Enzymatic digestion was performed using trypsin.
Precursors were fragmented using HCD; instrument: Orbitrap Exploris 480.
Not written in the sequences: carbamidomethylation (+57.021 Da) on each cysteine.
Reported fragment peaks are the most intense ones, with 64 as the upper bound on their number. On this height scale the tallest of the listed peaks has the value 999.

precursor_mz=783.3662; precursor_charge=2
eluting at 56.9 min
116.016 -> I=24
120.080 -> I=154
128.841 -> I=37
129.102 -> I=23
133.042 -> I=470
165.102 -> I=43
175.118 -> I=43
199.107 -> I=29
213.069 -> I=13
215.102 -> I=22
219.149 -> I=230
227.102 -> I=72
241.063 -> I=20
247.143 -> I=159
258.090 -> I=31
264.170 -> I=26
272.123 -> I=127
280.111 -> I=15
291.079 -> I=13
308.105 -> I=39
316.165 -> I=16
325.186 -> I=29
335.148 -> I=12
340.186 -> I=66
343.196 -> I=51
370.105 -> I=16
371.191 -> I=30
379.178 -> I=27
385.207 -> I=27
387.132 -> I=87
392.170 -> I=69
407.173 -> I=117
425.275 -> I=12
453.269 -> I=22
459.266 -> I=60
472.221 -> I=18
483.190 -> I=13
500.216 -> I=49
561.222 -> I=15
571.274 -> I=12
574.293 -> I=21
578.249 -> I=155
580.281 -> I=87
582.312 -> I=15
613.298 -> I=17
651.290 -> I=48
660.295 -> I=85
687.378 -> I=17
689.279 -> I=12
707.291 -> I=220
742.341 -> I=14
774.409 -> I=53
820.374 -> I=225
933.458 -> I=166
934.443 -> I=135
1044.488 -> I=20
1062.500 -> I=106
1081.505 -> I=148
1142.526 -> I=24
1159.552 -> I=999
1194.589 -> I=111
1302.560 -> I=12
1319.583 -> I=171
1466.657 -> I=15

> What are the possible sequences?
VFCPELIEWGCR
Confidence: 99%
Next best: none found

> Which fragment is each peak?
y_1 (175.118); y_2 (335.148); y_3 (392.170); y_4 (578.249); y_5 (707.291); y_6 (820.374); y_7 (933.458); y_8 (1062.500); y_9 (1159.552); y_9^2+ (580.281); y_10 (1319.583); y_10^2+ (660.295); y_11 (1466.657); b_2 (247.143); b_3 (407.173); y_4-NH3 (561.222); y_5-H2O (689.279); y_8-H2O (1044.488); y_9-NH3 (1142.526); y_9-H2O^2+ (571.274); y_10-NH3 (1302.560); y_10-H2O^2+ (651.290); a_2 (219.149); a_3 (379.178); internal-PE-CO (199.107); internal-PE (227.102); internal-CP (258.090); internal-FC-CO (280.111); internal-FC (308.105); internal-PEL (340.186); internal-CPE (387.132); internal-PELI (453.269); internal-CPEL (500.216); internal-PELIE (582.312); imm(F) (120.080); imm(C(cam)) (133.042)

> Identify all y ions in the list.
y1, y2, y3, y4, y5, y6, y7, y8, y9, y10 and y11.

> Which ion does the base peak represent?
m/z 1159.552 corresponds to y_9, i.e. the last 9 residues (PELIEWGCR), charge 1+.

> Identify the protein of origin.
Short-chain dehydrogenase reductase (A4US35, Brassica napus), residues 296 to 307 (other genes whose proteins hold it: 6).